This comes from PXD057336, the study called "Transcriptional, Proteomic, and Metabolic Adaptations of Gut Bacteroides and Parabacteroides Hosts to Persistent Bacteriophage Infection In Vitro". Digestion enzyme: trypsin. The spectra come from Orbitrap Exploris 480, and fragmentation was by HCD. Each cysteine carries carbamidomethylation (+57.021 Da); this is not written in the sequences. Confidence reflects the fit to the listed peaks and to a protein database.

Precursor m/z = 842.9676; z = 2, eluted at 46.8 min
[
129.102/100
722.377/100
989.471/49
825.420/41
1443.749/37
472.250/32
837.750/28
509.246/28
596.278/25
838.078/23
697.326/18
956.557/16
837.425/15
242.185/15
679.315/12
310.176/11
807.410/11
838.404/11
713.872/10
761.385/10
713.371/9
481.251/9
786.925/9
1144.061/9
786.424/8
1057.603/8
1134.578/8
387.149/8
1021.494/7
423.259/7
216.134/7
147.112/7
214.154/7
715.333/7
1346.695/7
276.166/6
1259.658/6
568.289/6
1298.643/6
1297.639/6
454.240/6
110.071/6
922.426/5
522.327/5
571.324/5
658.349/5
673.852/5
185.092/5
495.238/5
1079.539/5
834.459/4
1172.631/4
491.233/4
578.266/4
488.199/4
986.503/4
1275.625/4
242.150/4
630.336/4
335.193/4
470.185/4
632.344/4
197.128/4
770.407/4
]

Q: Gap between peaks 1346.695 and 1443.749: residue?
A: The residue matching the gap of 97.054 is proline (P), residue mass 97.053.

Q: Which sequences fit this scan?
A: LKPSSDTPTHVVLYK
Posterior probability: 99%

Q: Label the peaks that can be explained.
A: 147.112: y1, 310.176: y2, 423.259: y3, 522.327: y4, 956.557: y8, 1057.603: y9, 1172.631: y10, 1259.658: y11, 630.336: y11++, 1346.695: y12, 673.852: y12++, 1443.749: y13, 722.377: y13++, 786.424: y14++, 242.185: b2, 129.102: y1-H2O, 713.371: y13-H2O++, 834.459: precursor-NH3++, 387.149: internal-PSSD, 488.199: internal-PSSDT, 110.071: Imm-H, 713.872: y13-H2O++ iso1, 786.925: y14++ iso1

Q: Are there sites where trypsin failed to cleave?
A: Missed sites: 0.